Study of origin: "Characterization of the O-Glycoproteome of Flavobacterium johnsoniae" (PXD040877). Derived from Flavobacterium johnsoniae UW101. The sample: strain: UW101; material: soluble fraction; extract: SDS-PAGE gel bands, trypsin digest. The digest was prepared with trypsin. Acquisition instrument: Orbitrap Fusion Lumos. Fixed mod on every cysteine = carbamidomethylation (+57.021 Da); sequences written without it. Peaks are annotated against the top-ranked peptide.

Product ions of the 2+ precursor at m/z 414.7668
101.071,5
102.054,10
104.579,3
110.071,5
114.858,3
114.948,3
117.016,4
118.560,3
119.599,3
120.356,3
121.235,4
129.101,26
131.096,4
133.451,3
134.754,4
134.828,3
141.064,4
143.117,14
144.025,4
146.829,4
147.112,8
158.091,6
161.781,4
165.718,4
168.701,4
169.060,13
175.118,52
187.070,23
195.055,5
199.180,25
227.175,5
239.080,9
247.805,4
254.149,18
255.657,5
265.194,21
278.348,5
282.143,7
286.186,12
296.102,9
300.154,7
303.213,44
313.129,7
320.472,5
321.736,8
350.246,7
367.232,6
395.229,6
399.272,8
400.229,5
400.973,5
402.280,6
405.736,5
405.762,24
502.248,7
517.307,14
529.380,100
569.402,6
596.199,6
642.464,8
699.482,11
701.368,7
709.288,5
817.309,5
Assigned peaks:
ion	m/z
y1	175.118
y2	303.213
y4	529.380
y4(2+)	265.194
y5	642.464
y5(2+)	321.736
y6	699.482
y6(2+)	350.246
b2	187.070
b3	300.154
y1-17	158.091
y2-17	286.186
y3-17	399.272
b2-18	169.060
b3-18	282.143
b4-18	395.229
a1	102.054
precursor-18(2+)	405.762
int. II-28	199.180
int. II	227.175
Suggested sequence: EGIIIKR
Reliability: 98%
Modified residues: none | Error: -4.6 ppm | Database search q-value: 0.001 | From protein: ATPase, P-type (Transporting), HAD superfamily, subfamily IC (Fjoh_4474, A5FBE4) | Location: 284-290 | Observed mass: 827.519 Da | Residues whose order the peaks leave open: none